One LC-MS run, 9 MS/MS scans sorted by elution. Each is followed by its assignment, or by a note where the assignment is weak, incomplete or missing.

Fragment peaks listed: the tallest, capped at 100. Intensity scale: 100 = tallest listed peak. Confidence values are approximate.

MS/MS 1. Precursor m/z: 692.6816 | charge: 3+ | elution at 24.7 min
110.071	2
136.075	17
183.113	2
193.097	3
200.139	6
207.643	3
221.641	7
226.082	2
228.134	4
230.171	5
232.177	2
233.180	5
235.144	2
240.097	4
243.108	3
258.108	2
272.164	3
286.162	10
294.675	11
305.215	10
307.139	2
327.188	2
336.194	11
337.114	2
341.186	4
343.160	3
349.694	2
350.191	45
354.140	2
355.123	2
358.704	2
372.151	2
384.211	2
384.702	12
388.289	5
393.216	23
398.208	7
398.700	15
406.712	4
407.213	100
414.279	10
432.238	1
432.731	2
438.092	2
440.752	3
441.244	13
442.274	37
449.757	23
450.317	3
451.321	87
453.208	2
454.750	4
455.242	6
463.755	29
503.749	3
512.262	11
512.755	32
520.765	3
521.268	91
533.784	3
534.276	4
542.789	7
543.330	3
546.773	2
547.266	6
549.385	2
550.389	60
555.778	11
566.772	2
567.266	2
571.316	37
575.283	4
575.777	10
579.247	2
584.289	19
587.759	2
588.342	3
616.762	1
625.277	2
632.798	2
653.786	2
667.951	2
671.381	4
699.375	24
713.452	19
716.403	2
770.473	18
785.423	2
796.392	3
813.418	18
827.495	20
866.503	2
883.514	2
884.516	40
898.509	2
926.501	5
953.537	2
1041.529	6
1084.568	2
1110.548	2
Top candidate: [TMTpro]-HEQNIDC[Trioxidation]GGGYVK[TMTpro], highly likely
What each peak is:
y1	451.32
y2	550.39
y3	713.45
y4	770.47
y5	827.50
y6	884.52
y8++	575.78
b1	442.27
b1++	221.64
b2	571.32
b2++	286.16
b3	699.38
b3++	350.19
b4	813.42
b4++	407.21
b5	926.50
b5++	463.76
b6	1041.53
b6++	521.27
b8++	625.28
b9++	653.79
y8-H2O++	566.77
b3-H2O++	341.19
b4-NH3	796.39
b4-H2O++	398.21
b4-NH3++	398.70
b5-H2O++	454.75
b5-NH3++	455.24
b6-H2O++	512.26
b6-NH3++	512.76
b7-H2O++	587.76
b8-NH3++	616.76
a1	414.28
a3	671.38
a4	785.42
a5	898.51
internal NI-CO	200.14
internal NI	228.13
internal EQ-H2O	240.10
internal QN	243.11
internal EQ	258.11
internal NID	343.16
internal EQN-H2O	354.14
internal EQN	372.15
imm. H	110.07
imm. Y	136.08
tag ion	305.22

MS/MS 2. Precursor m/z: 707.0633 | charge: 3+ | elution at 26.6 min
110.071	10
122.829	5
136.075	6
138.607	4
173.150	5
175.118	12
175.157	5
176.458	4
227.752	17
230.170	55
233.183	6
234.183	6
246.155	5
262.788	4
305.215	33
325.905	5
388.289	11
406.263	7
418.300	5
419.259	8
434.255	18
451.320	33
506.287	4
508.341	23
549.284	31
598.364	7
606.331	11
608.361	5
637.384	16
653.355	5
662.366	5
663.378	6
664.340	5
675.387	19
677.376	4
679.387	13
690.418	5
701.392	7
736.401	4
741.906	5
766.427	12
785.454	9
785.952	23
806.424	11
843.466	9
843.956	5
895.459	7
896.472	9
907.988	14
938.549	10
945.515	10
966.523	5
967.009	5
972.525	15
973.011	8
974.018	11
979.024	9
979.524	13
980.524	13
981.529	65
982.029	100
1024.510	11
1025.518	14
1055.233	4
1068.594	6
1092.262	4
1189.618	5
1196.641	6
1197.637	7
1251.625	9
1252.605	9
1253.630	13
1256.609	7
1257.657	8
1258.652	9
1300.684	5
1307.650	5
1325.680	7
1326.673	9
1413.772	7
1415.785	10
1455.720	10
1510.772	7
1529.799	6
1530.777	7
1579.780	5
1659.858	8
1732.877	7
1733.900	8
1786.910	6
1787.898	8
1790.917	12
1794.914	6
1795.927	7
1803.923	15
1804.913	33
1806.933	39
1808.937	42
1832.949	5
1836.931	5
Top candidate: [TMTpro]-EDLK[TMTpro]EEEEGK[TMTpro] at M+1, highly likely
What each peak is:
y1	451.32
y2	508.34
y3	637.38
y4	766.43
y6	1024.51
y8++	785.45
b1	434.26
b2	549.28
b3	662.37
a1	406.26
tag ion	305.22
y8++ M+1	785.95
y6 M+1	1025.52

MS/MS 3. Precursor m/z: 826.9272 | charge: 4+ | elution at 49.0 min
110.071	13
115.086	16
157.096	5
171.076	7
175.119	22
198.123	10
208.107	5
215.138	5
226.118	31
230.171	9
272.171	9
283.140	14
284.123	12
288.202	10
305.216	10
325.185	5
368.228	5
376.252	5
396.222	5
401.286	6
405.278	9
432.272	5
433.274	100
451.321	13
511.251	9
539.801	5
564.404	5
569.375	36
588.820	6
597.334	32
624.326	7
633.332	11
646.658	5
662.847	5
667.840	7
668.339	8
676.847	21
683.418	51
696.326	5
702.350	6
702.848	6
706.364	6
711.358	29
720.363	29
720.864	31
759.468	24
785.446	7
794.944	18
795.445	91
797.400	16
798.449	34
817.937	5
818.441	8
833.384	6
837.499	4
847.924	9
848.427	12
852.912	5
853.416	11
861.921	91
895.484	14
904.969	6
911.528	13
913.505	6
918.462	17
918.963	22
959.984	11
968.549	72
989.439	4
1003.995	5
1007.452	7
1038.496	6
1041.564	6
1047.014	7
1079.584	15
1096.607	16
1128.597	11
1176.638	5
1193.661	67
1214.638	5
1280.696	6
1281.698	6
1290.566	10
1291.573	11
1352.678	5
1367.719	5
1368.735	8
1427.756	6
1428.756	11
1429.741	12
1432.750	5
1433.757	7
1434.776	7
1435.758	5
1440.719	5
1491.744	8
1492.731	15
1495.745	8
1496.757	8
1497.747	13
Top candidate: [TMTpro]-QPPGTQQSHSSPGEITSSPQGLDNPALLR at M+1, almost certain
What each peak is:
y1	175.12
y2	288.20
y3	401.29
y5	569.38
y6	683.42
y7	798.45
y8	911.53
y9	968.55
y10	1096.61
y11	1193.66
y11++	597.33
y12	1280.70
y13	1367.72
b1	433.27
b5	785.45
b6	913.51
b7	1041.56
b8	1128.60
b9++	633.33
b10	1352.68
b10++	676.85
b11++	720.36
b13++	797.40
b14++	861.92
b15++	918.46
y10-NH3	1079.58
y10-H2O++	539.80
y11-NH3	1176.64
y11-NH3++	588.82
b9-H2O++	624.33
b10-H2O++	667.84
b10-NH3++	668.34
b11-H2O++	711.36
b14-H2O++	852.91
b14-NH3++	853.42
b16-H2O++	959.98
b17-NH3++	1004.00
b18-H2O++	1047.01
a1	405.28
internal PQ-CO	198.12
internal IT	215.14
internal PQ	226.12
internal PQG	283.14
internal PGE	284.12
internal PQGL	396.22
internal PQGLD	511.25
imm. H	110.07
tag ion	305.22
b11++ M+1	720.86
b15++ M+1	918.96
y12 M+1	1281.70

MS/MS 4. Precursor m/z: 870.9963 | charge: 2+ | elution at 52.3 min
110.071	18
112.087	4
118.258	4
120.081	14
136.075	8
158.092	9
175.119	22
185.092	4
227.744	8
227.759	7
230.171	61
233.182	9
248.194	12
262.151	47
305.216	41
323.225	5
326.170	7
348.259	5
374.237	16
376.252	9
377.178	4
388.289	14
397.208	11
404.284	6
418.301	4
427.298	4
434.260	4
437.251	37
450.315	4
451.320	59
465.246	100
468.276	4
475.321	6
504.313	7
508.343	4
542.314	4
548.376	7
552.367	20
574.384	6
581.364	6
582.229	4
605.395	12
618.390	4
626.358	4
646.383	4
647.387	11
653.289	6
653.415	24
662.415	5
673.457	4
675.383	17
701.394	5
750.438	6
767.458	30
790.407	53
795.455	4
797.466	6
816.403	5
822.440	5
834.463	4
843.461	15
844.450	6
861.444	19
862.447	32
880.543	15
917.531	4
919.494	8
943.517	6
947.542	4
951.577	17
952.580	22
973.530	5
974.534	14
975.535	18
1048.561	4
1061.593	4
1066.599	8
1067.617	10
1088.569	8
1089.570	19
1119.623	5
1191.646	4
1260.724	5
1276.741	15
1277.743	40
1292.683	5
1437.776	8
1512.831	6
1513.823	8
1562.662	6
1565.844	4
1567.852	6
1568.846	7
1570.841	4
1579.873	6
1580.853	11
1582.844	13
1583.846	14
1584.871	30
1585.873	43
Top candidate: [TMTpro]-C[Carbamidomethyl]PLDALNTTK[TMTpro], almost certain
What each peak is:
y1	451.32
y2	552.37
y3	653.42
y4	767.46
y5	880.54
y6	951.58
y7	1066.60
y9	1276.74
b1	465.25
b3	675.38
b4	790.41
b5	861.44
b6	974.53
b7	1088.57
y4-NH3	750.44
a1	437.25
a3	647.39
internal PLD	326.17
internal PLDA	397.21
tag ion	305.22

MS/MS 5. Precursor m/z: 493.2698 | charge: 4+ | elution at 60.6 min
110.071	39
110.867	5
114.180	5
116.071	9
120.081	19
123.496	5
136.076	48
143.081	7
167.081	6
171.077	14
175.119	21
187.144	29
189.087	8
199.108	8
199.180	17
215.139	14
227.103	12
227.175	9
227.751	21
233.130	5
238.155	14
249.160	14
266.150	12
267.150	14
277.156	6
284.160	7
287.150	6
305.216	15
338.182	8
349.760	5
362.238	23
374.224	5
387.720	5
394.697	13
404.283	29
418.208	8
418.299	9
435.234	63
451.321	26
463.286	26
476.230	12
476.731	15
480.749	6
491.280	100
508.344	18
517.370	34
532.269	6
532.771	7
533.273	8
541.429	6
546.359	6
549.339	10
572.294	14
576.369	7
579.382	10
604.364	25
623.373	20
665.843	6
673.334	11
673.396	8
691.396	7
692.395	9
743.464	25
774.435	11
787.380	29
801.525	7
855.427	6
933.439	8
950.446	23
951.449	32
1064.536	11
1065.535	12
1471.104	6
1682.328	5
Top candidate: [TMTpro]-GELSTLLYNTHPYR at M+2, almost certain
What each peak is:
y1	175.12
y2	338.18
y3	435.23
y4	572.29
y5	673.33
y6	787.38
y7	950.45
y8++	532.27
b1	362.24
b2	491.28
b3	604.36
b4	691.40
y3-NH3	418.21
b4-H2O	673.40
b5-H2O	774.44
a2	463.29
a3	576.37
internal ST-H2O	171.08
internal TL-CO	187.14
internal ST	189.09
internal LL-CO	199.18
internal TL	215.14
internal LL	227.18
internal LY-CO	249.16
internal LY	277.16
imm. H	110.07
imm. Y	136.08
tag ion	305.22
y8++ M+1	532.77
y8++ M+2	533.27
b4 M+1	692.40
y7 M+1	951.45

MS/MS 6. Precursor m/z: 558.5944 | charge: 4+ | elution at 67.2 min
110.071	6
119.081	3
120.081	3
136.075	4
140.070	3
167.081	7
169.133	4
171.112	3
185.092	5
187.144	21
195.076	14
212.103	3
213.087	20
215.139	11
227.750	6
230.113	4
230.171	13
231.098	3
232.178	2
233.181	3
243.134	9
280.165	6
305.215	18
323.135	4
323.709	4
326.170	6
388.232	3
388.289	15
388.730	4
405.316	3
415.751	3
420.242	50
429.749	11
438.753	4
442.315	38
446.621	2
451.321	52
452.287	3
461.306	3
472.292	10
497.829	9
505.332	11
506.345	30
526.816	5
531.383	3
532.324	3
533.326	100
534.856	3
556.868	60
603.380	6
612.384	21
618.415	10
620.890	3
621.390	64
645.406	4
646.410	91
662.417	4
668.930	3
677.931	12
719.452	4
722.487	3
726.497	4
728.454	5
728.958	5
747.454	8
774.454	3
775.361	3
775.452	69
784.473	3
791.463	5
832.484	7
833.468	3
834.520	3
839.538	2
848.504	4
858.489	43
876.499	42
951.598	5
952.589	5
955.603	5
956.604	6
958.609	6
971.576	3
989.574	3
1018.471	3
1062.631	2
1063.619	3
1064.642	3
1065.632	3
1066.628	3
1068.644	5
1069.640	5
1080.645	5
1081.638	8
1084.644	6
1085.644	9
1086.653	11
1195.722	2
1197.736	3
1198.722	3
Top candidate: [TMTpro]-DLLETIETQK[TMTpro]K[TMTpro] at M+1, almost certain
What each peak is:
y1	451.32
y2++	442.32
y3++	506.35
y4++	556.87
y5++	621.39
y6++	677.93
y6+++	452.29
y7++	728.45
b1	420.24
b2	533.33
b3	646.41
b4	775.45
b5	876.50
y3-NH3++	497.83
y5-H2O++	612.38
y6-H2O++	668.93
y7-H2O++	719.45
b5-H2O	858.49
b6-H2O	971.58
a2	505.33
a3	618.42
a4	747.45
a5	848.50
internal TI-CO	187.14
internal TQ-H2O	212.10
internal ET-H2O	213.09
internal TI	215.14
internal TQ	230.11
internal ET	231.10
internal LE	243.13
internal TQK[TMTpro]	662.42
internal ETQK[TMTpro]	791.46
tag ion	305.22
y7++ M+1	728.96

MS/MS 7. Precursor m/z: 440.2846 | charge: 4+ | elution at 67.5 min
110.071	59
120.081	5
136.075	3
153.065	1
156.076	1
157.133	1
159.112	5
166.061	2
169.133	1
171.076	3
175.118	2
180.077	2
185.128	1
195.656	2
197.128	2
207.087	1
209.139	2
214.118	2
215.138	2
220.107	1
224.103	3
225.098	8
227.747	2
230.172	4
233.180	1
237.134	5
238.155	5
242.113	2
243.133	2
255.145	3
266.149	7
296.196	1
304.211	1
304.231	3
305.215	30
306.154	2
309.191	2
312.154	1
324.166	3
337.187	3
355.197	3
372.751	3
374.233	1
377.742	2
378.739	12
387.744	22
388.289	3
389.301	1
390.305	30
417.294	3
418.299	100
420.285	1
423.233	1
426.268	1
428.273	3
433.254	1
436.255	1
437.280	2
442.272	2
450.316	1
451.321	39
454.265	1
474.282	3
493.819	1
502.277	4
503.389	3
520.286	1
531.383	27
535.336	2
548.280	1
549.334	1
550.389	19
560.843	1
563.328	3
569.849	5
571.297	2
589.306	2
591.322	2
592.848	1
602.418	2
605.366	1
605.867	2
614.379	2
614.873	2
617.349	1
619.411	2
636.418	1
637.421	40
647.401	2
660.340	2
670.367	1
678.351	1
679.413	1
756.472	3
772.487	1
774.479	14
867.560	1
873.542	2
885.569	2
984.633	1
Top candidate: [TMTpro]-LLAST[Dehydrated]LVHSVK[TMTpro], more likely than not / [TMTpro]-LLAS[Dehydrated]TLVHSVK[TMTpro], less likely
Same sequence; the site is what is uncertain.
What each peak is for the first candidate:
y1	451.32
y2	550.39
y3	637.42
y4	774.48
y4++	387.74
y5	873.54
y5++	437.28
y6++	493.82
y7++	535.34
y9++	614.38
b1	418.30
b2	531.38
b3	602.42
b5	772.49
b6	885.57
b7	984.63
y3-H2O	619.41
y4-H2O	756.47
y4-H2O++	378.74
y5-H2O++	428.27
y8-H2O++	569.85
y9-H2O++	605.37
b6-H2O	867.56
a1	390.31
a2	503.39
internal ST[Dehydrated]-H2O	153.07
internal LA-CO	157.13
internal T[Dehydrated]L-CO	169.13
internal ST[Dehydrated]	171.08
internal LA	185.13
internal T[Dehydrated]L	197.13
internal HS-H2O	207.09
internal VH-CO	209.14
internal AST[Dehydrated]-H2O	224.10
internal HS	225.10
internal VH	237.13
internal AST[Dehydrated]	242.11
internal T[Dehydrated]LV	296.20
internal VHS-H2O	306.15
internal VHS	324.17
internal LAST[Dehydrated]	355.20
internal VHSV	423.23
internal T[Dehydrated]LVH	433.25
imm. H	110.07
tag ion	305.22
y9-H2O++ M+1	605.87

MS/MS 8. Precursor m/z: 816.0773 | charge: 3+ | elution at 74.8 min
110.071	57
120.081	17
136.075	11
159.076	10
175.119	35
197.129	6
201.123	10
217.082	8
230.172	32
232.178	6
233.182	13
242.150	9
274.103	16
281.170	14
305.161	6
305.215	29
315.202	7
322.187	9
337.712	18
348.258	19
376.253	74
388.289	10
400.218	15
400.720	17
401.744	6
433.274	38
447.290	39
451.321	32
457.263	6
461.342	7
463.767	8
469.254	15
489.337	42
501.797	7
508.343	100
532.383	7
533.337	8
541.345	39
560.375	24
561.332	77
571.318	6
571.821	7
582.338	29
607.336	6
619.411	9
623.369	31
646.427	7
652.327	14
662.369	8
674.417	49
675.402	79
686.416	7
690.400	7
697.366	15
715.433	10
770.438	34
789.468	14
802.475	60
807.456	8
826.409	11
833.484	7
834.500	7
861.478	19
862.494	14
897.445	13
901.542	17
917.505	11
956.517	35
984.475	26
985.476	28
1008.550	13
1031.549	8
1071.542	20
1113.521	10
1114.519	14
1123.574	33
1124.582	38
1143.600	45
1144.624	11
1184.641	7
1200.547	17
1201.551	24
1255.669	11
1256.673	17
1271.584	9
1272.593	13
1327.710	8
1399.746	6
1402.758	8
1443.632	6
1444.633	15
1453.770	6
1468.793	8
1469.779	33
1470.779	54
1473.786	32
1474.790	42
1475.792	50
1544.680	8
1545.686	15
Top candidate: [TMTpro]-QQLQVTGDASESAEDIFFR at M+1, almost certain
What each peak is:
y1	175.12
y2	322.19
y3	469.25
y4	582.34
y5	697.37
y6	826.41
y7	897.45
y8	984.48
y9	1113.52
y10	1200.55
y11	1271.58
y13	1443.63
y14	1544.68
b1	433.27
b2	561.33
b3	674.42
b4	802.48
b5	901.54
y2-NH3	305.16
a2	533.34
a3	646.43
internal TGD	274.10
imm. F	120.08
tag ion	305.22
y8 M+1	985.48
y9 M+1	1114.52
y10 M+1	1201.55
y11 M+1	1272.59
y13 M+1	1444.63
y14 M+1	1545.69

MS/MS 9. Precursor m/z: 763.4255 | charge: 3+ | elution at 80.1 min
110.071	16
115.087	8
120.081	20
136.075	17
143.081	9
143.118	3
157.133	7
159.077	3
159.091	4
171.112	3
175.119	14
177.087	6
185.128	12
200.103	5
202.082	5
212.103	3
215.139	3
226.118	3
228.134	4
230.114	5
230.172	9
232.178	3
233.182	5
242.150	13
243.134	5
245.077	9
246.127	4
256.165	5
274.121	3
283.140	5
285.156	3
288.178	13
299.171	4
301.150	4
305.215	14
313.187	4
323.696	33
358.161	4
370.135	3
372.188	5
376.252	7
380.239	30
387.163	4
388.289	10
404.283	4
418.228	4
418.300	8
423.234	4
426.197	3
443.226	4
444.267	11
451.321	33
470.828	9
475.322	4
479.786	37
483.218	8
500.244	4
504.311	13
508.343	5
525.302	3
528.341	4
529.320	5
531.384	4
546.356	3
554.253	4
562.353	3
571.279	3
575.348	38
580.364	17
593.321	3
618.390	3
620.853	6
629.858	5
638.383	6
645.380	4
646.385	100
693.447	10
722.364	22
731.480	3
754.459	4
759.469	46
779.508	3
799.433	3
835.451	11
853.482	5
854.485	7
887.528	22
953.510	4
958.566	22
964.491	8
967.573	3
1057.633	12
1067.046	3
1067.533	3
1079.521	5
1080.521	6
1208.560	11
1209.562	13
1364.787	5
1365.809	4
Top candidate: [TMTpro]-AQAALQAVNSVQSGNLALAAS, highly likely
What each peak is:
y2	177.09
b1	376.25
b2	504.31
b3	575.35
b4	646.39
b5	759.47
b6	887.53
b7	958.57
b8	1057.63
y2-H2O	159.08
y3-H2O	230.11
a4	618.39
internal AAL	256.17
internal VNS-H2O	283.14
internal AVN	285.16
internal QAV	299.17
internal VNS	301.15
internal ALQ	313.19
internal AVNS	372.19
internal QSGN	387.16
tag ion	305.22

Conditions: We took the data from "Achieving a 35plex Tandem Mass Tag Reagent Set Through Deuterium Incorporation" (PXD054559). The sample was prepared from Homo sapiens. Sample conditions: material: cells. The protease here was trypsin. Method used for fragmentation: HCD.